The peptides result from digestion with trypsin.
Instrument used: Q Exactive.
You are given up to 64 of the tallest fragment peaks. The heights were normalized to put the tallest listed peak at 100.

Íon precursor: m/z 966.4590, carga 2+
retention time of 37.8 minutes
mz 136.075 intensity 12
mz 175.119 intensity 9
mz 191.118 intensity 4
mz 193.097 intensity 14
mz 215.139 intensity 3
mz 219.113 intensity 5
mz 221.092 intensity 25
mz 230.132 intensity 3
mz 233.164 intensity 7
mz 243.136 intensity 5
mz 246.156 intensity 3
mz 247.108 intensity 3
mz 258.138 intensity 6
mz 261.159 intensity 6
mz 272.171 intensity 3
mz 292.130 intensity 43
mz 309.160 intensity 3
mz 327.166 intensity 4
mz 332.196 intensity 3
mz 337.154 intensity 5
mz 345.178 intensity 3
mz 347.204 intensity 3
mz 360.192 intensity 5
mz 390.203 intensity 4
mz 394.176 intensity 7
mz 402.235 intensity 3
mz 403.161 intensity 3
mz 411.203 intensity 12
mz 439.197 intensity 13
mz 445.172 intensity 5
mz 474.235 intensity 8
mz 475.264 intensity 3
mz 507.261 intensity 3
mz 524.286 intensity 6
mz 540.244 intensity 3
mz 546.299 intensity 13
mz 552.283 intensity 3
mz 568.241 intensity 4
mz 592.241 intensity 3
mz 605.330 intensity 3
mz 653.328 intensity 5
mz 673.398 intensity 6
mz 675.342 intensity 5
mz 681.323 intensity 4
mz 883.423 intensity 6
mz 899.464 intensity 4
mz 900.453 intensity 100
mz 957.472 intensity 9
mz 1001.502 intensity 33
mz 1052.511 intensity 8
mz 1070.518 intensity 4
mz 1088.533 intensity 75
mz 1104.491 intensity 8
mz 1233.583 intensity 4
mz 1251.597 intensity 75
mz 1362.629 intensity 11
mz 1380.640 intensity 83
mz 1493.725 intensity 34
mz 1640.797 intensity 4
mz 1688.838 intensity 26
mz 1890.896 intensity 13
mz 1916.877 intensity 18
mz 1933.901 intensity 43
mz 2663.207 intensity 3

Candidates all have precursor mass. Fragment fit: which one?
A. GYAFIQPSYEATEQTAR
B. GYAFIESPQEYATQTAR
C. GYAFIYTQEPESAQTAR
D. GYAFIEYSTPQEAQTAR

Chosen: D (GYAFIEYSTPQEAQTAR).

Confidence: 99%
Peak labels: y1 = 175.119, y2 = 246.156, y3 = 347.204, y4 = 475.264, y5 = 546.299, y6 = 675.342, y8 = 900.453, y9 = 1001.502, y10 = 1088.533, y11 = 1251.597, y12 = 1380.640, y13 = 1493.725, y14 = 1640.797, b2 = 221.092, b3 = 292.130, b4 = 439.197, b5 = 552.283, b6 = 681.323, y8-17 = 883.423, y10-18 = 1070.518, y11-18 = 1233.583, y12-18 = 1362.629, a2 = 193.097, a4 = 411.203, a5 = 524.286, a6 = 653.328, AF-28 internal = 191.118, IE-28 internal = 215.139, AF internal = 219.113, FI-28 internal = 233.164, IE internal = 243.136, FI internal = 261.159, TPQ internal = 327.166, AFI internal = 332.196, FIE internal = 390.203, immonium Y = 136.075